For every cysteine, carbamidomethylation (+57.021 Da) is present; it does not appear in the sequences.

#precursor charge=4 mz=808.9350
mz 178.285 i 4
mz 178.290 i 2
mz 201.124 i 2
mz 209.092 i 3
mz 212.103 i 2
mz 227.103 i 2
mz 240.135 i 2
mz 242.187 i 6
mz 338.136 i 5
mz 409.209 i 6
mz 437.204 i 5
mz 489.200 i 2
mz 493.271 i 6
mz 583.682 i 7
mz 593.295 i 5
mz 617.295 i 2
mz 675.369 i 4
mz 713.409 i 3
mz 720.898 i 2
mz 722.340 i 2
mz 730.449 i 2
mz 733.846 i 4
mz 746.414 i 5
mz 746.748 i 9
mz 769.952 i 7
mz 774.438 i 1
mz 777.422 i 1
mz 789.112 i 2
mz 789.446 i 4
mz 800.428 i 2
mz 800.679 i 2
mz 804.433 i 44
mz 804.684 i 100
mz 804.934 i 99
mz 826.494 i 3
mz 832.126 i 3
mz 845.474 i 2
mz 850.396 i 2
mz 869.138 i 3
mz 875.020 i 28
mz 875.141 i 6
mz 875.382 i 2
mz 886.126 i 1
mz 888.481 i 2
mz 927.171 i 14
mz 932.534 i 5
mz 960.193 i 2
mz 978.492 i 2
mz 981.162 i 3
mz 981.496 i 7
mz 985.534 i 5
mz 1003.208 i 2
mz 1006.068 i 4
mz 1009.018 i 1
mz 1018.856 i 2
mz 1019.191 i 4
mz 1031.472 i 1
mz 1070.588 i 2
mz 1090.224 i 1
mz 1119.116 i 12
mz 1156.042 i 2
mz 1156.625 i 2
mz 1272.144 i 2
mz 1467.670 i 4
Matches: {"QPEVK(fo)EEKPEFDPILLRPVDDLELTVR": "good, 90%"}
Modified residues: formylation on K5
Formula: C145H234N36O47
Theoretical neutral mass: 3231.7027 Da
Precursor error: +2.5 ppm
Source protein: DNA-directed RNA polymerase subunit alpha (rpoA, P0A7Z6)
Protein positions: 239-265
Protein's organism: Escherichia coli
Neutral mass: 3231.711 Da
Order not fixed by the main ion series: Q1-P2, L16-R17, P18-D20, L22-R27
Peak identities: 730.45 = y6+, 845.47 = y7+, 1156.63 = y10+, 713.41 = y12++, 769.95 = y13++, 826.49 = y14++, 875.02 = y15++, 583.68 = y15+++, 932.53 = y16++, 1006.07 = y17++, 1070.59 = y18++, 1119.12 = y19++, 746.41 = y19+++, 789.11 = y20+++, 832.13 = y21+++, 875.14 = y22+++, 927.17 = y23+++, 960.19 = y24+++, 1003.21 = y25+++, 209.09 = b2-NH3+, 338.14 = b3-NH3+, 437.20 = b4-NH3+, 593.30 = b5-NH3+, 722.34 = b6-NH3+, 850.40 = b7-H2O+, 978.49 = b8-H2O+, 1467.67 = b12-NH3+, 733.85 = b12-H2O++, 804.43 = precursor-H2O++++, 804.68 = precursor-NH3++++, 201.12 = TV internal, 227.10 = PE internal, 489.20 = PEFD internal, 746.75 = y19+++ iso1, 789.45 = y20+++ iso1, 804.93 = precursor-NH3++++ iso1

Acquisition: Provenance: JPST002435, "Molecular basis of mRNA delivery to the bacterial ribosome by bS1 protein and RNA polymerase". Taxon: Escherichia coli. The sample: fraction: peptide SEC fraction 5. The peptides result from digestion with trypsin. Data were collected with HCD fragmentation on Orbitrap Fusion Lumos.